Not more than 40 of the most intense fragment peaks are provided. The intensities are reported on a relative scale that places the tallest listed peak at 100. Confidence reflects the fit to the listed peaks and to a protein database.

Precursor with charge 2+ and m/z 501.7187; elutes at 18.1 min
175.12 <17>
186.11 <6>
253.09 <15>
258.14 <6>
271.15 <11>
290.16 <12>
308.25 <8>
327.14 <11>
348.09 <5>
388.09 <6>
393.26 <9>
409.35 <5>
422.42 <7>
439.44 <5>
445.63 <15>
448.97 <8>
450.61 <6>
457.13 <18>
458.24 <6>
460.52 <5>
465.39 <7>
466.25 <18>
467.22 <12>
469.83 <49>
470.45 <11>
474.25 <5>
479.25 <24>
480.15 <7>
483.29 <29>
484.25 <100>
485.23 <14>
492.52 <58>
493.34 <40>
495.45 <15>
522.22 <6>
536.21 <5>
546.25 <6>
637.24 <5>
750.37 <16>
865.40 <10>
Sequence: HDLDEAM[+15.9949]R (confidence 99%)
PTMs: oxidation on M7; Elemental formula: C39H63N13O16S; Calculated monoisotopic mass: 1001.4236 Da; Error: -0.8 ppm; Cleavages seen: 6 of 7; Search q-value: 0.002; Source protein: Glycine betaine/proline betaine transport system ATP-binding protein ProV (proV, P14175); Location: 223-230; Protein's organism: Escherichia coli; Peptide ends: one end was not made by the enzyme; Stretches of unproven order: A6-M7
Peak annotations: 175.12 y1+, 253.09 b2+, 348.09 b3-H2O+, 393.26 y3+, 492.52 precursor-H2O++, 522.22 y4+, 637.24 y5+, 750.37 y6+, 865.40 y7+

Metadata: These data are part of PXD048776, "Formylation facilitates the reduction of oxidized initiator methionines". The material is from Escherichia coli. Sample conditions: method: C18 nanoLC, Orbitrap Fusion Lumos, positive mode, DDA CID. enzyme=trypsin. The experiment used CID for fragmentation. Fragment masses are of low resolution, good to about 0.5 m/z.